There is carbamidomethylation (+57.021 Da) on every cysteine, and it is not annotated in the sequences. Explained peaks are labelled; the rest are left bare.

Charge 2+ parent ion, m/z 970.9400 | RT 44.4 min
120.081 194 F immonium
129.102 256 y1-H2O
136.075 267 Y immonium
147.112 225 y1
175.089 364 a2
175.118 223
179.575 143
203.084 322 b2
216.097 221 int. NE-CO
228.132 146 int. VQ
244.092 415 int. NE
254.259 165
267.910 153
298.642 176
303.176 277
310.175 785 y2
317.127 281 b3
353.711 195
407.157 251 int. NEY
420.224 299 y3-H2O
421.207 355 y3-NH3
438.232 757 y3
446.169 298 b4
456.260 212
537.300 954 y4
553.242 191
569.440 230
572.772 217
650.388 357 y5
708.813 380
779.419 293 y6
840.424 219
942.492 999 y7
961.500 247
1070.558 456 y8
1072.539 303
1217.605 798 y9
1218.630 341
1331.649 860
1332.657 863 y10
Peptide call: MANEYN[+0.9840]FQYELVQYK
Probability correct: 0.85
Also possible: MANEYNFQYELVQYK selected as M+1 - 0.10
Theoretical neutral mass: 1939.8662 Da; Precursor mass error: -0.4 ppm; Share of listed intensity explained: 69%; Bond coverage: 13 of 14; From protein: UDP-glucose:glycoprotein glucosyltransferase 1 (UGGT1, Q9NYU2); Position in protein: 1306-1320; Residues whose order the peaks leave open: M1-A2

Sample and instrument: Material from Homo sapiens was analysed. Ion dissociation was performed by HCD.